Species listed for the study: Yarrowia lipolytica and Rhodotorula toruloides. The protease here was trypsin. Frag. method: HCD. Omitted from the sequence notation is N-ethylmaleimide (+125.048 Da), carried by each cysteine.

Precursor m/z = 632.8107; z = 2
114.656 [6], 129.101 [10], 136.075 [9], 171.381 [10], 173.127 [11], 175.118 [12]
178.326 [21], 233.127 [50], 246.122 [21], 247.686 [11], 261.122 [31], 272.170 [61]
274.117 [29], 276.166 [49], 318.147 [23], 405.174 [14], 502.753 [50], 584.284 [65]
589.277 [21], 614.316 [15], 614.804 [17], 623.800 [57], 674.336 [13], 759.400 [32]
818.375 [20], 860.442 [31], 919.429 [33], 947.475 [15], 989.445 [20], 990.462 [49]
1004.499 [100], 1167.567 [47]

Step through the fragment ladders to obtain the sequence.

Given a precursor m/z of 632.8107 and a charge of 2+, the neutral mass equals 1263.607 Da.

y series, read from the C-terminus, beginning at water plus a proton (19.018):
y1 175.118: +156.100 = R
y2 276.166: +101.048 = T
y(n) 759.400: +483.234 = a gap that this step does not resolve
y(n) 860.442: +101.042 = T
y(n) 947.475: +87.033 = S
y(n) 1004.499: +57.024 = G
y(n) 1167.567: +163.068 = Y
From the final y ion to the full peptide (MH+): 97.05 = P

b series | from N-terminus | start H+ (1.007):
b2 261.122: +260.115 = perhaps L/I + M(+15.99), or P + Y (order unknown)
b3 318.147: +57.025 = G
b4 405.174: +87.027 = S
b(n) 989.445: +584.271 = a gap that this step does not resolve
MH+ minus water minus the last b ion: 257.16 = perhaps R + T (order unknown)

Combined: PYGST[483.234 Da]TR. These steps give only the mass of each gap.

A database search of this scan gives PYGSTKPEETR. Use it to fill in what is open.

The gap of 483.234 is KPEE, calculated 483.233.
The peptide's calculated mass is 1263.610 Da.

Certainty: very strong
Assignments:
* 1004.499 = y9
* 584.284 = y10++
* 623.800 = precursor-H2O++
* 233.127 = a2
* 502.753 = y9++
* 276.166 = y2
* 1167.567 = y10
* 759.400 = y6
* 261.122 = b2
* 860.442 = y7
* 318.147 = b3
* 989.445 = b9
* 947.475 = y8
* 405.174 = b4
* 175.118 = y1
* 136.075 = immonium Y